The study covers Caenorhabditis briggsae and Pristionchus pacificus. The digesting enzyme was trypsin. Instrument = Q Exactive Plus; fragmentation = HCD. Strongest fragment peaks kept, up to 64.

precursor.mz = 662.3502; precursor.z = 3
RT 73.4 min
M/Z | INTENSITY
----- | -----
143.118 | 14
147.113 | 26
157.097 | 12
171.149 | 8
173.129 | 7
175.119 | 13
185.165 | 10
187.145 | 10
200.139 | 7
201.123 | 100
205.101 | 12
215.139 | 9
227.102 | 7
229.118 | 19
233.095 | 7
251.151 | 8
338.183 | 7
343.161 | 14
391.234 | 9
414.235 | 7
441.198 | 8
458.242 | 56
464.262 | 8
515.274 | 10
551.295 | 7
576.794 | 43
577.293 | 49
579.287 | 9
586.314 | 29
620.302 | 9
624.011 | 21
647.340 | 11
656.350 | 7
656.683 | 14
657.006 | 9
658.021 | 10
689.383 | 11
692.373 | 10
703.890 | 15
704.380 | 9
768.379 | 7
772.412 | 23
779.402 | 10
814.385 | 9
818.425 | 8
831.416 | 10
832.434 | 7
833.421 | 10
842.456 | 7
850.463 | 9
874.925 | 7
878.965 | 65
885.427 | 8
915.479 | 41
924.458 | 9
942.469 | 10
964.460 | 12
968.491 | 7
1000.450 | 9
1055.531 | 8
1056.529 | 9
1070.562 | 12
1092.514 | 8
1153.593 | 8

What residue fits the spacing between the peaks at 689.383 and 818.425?
The peaks are 129.042 apart, matching glutamate (E) with residue mass 129.043.

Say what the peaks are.
147.11 y1 +K, 689.38 y7, 818.43 y8 +E, 915.48 y9 +P, 458.24 y9++, 647.34 y12++ +SYK, 772.41 y14++ +HI, 850.46 y16++ +GV, 878.97 y17++ +G, 586.31 y17+++, 624.01 y18+++ +L, 229.12 b2 +DL, 343.16 b4 +GG, 579.29 b6 +VH, 692.37 b7 +I, 779.40 b8 +S, 942.47 b9 +Y, 1070.56 b10 +K, 200.14 y2-H2O, 924.46 b9-H2O, 201.12 a2, 551.30 a6, 656.35 p-H2O+++, 157.10 int GV, 227.10 int PE, 251.15 int HI, 338.18 int HIS, 656.68 p-H2O+++ isotope

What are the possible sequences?
DLGGVHISYKPEEALSAAK 99%